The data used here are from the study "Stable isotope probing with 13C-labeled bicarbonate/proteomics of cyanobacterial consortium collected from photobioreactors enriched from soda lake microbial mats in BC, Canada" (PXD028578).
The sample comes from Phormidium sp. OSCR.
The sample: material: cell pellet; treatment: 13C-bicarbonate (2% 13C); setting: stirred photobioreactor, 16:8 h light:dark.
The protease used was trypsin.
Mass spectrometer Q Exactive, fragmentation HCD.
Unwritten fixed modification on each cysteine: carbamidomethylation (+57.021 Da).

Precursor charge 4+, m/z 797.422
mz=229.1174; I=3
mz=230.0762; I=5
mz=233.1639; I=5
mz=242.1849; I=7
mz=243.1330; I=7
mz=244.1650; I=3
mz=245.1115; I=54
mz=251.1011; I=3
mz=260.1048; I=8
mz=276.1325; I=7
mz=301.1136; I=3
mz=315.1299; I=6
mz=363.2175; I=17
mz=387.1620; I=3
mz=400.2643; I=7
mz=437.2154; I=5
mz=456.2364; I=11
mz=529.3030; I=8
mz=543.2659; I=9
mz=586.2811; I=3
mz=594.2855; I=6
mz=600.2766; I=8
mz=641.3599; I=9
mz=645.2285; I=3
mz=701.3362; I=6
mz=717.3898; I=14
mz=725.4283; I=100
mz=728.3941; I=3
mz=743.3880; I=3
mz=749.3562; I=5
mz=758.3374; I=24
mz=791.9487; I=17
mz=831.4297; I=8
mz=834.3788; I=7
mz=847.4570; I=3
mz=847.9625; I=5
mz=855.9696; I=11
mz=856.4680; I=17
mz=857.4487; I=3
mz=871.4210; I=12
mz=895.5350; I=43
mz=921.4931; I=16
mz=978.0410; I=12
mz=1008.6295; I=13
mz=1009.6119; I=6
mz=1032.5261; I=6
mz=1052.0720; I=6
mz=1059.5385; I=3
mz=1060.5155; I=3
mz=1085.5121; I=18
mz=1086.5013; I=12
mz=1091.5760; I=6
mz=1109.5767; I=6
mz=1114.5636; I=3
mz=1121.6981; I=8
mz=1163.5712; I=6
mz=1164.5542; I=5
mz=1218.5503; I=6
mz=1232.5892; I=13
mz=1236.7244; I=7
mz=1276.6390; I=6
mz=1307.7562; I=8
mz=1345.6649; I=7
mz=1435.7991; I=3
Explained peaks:
| m/z | ion |
|---|---|
| 229.1174 | internal-DL |
| 230.0762 | internal-ND |
| 242.1849 | b2 |
| 244.1650 | y2 |
| 260.1048 | internal-MQ |
| 276.1325 | internal-QF |
| 301.1136 | internal-DGGA |
| 315.1299 | internal-QAD |
| 363.2175 | y6^2 |
| 400.2643 | y3 |
| 529.3030 | y4 |
| 543.2659 | b11^2 |
| 641.3599 | b7 |
| 725.4283 | y6 |
| 728.3941 | b8 |
| 791.9487 | y14^2 |
| 847.4570 | y15-NH3^2 |
| 847.9625 | y15-NH3^2 M+1 |
| 855.9696 | y15^2 |
| 856.4680 | y15^2 M+1 |
| 895.5350 | y8 |
| 921.4931 | y16^2 |
| 978.0410 | y17^2 |
| 1008.6295 | y9 |
| 1085.5121 | b11 |
| 1121.6981 | y10 |
| 1232.5892 | b12 |
| 1236.7244 | y11 |
| 1307.7562 | y12 |
| 1345.6649 | b13 |
| 1435.7991 | y13 |
First choice: LKVDGGASQNDFLMQFQADLLGIPVERPK
Confidence: 0.99
Alternatives: nothing close
Chemical formula: C142H228N38O43S | Matched intensity: 60% | Bond coverage: 18 of 28 | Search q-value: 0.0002